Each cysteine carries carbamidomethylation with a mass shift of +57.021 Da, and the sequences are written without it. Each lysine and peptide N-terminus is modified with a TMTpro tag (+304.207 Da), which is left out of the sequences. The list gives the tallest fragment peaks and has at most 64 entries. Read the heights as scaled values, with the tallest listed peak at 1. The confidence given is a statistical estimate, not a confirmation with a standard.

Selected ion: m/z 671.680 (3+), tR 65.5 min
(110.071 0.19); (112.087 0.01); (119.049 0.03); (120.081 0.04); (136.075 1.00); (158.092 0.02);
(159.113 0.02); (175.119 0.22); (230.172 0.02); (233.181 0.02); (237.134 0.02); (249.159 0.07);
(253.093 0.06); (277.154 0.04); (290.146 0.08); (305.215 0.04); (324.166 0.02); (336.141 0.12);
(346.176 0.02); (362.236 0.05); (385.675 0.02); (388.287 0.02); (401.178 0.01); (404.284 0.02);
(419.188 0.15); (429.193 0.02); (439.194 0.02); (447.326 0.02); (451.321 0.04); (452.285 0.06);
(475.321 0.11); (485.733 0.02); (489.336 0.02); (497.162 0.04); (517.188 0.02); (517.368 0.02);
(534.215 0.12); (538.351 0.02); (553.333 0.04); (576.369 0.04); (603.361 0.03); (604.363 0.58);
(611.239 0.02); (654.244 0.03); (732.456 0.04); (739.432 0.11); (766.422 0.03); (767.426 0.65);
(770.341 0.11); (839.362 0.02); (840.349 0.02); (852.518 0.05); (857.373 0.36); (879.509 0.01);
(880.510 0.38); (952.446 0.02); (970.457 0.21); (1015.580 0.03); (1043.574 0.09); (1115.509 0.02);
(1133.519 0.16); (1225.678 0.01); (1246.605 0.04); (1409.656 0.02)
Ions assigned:
ion	m/z
y1 +R	175.119
y2 +D	290.146
y3 +E	419.188
y4 +D	534.215
y5^2+ +H	336.141
y6 +V	770.341
y6^2+	385.675
y7 +S	857.373
y7^2+	429.193
y8 +L	970.457
y8^2+	485.733
y9 +Y	1133.519
y10 +L	1246.605
y11 +Y	1409.656
b1 +G	362.236
b2 +L	475.321
b3 +E	604.363
b4 +Y	767.426
b5 +L	880.510
b6 +Y	1043.574
y1-17	158.092
y3-18	401.178
y4-17	517.188
y5-17	654.244
y7-18	839.362
y7-17	840.349
y8-18	952.446
y9-18	1115.509
b8-18	1225.678
a2	447.326
a3	576.369
a4	739.432
a5	852.518
a6	1015.580
internal-VH	237.134
internal-YL-28	249.159
internal-HD	253.093
internal-YL	277.154
internal-SVH	324.166
internal-SVHD	439.194
internal-HDED	497.162
imm. H	110.071
imm. R-17	112.087
imm. Y	136.075
tag ion	305.215
Shortlist: {"GLEYLYLSVHDEDR": "very high, 99%"}
Share of listed intensity explained: 91%; Backbone bonds with an ion: 13 of 13; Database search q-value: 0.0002; Protein's organism: Homo sapiens; Residues the ladder does not order: none

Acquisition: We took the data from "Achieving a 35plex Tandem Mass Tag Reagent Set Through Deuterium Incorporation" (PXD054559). The sample under study is from Homo sapiens. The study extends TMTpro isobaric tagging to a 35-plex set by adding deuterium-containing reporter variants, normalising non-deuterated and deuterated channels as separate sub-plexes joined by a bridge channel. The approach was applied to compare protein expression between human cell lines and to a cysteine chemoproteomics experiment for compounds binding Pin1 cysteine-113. Experimental condition: material: cells. Peptides were produced with trypsin as the protease. These are HCD spectra.